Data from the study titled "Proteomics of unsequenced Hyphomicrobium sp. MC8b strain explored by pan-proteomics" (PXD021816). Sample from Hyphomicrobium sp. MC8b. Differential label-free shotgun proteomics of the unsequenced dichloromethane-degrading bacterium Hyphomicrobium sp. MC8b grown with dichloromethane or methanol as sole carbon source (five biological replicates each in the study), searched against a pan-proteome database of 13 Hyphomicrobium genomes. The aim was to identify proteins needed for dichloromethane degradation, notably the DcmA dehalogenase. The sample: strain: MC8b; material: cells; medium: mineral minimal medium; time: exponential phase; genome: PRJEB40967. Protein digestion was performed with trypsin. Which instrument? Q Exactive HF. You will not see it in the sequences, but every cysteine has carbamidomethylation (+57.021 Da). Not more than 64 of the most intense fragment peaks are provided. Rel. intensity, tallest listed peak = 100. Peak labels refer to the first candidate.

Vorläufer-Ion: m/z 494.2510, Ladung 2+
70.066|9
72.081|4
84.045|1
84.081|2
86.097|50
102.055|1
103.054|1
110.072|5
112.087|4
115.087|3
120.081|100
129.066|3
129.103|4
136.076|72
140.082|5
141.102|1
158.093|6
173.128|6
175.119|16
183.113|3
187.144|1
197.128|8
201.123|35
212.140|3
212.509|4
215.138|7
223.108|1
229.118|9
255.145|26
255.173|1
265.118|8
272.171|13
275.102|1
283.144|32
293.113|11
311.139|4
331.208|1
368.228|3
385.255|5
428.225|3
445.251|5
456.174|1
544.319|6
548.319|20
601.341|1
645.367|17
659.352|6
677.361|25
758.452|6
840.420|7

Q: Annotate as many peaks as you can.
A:
| m/z | ion |
|---|---|
| 70.066 | imm P |
| 84.045 | imm E-H2O |
| 86.097 | imm L/I |
| 102.055 | imm E |
| 112.087 | imm R-NH3 |
| 120.081 | imm F |
| 136.076 | imm Y |
| 158.093 | y1-NH3 |
| 175.119 | y1 |
| 255.145 | y2-NH3 |
| 265.118 | YE-CO internal |
| 272.171 | y2 |
| 275.102 | YE-H2O internal |
| 283.144 | a2 |
| 293.113 | YE internal |
| 311.139 | b2 |
| 368.228 | y3-NH3 |
| 385.255 | y3 |
| 456.174 | YEY internal |
| 548.319 | y4 |
| 659.352 | y5-H2O |
| 677.361 | y5 |
| 840.420 | y6 |

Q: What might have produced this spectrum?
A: FYEYLPR
ID confidence: confident, 99%

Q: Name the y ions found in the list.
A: y1, y2, y3, y4, y5 and y6.

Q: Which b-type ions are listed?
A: b2.